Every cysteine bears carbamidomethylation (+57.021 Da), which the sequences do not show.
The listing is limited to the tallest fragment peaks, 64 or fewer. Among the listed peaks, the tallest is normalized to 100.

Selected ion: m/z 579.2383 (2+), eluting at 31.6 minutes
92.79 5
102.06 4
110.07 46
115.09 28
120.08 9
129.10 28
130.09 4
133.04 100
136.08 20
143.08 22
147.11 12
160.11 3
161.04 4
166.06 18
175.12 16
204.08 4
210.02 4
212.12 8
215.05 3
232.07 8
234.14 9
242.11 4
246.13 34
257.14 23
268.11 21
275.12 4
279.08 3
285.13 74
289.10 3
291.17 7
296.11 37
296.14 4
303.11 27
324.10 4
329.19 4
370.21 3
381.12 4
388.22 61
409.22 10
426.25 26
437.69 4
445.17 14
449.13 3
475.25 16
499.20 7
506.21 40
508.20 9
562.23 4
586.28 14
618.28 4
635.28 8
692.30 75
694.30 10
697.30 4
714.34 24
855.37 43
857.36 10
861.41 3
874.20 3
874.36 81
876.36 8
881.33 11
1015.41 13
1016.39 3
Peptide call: AACYGCSPGSK
Confidence: high
Alternative assignments: nothing close
Modified residues: only the fixed ones | Error: -1.8 ppm | Explained intensity: 44% | Protein match: Collagen alpha-5(IV) chain (COL4A5, P29400) | Protein positions: 27-37 | Observed mass: 1156.462 Da | Residues whose order the peaks leave open: none
What each peak is: 115.09 a2 | 129.10 y1-H2O | 130.09 y1-NH3 | 133.04 Imm-C(cam) | 136.08 Imm-Y | 143.08 b2 | 147.11 y1 | 234.14 y2 | 242.11 int. SPG | 275.12 a3 | 291.17 y3 | 303.11 b3 | 370.21 y4-H2O | 381.12 int. CYG | 388.22 y4 | 475.25 y5 | 499.20 y9-H2O++ | 508.20 y9++ | 635.28 y6 | 692.30 y7 | 855.37 y8

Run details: Sampled organism(s): Homo sapiens. MS2 fragmentation method: HCD.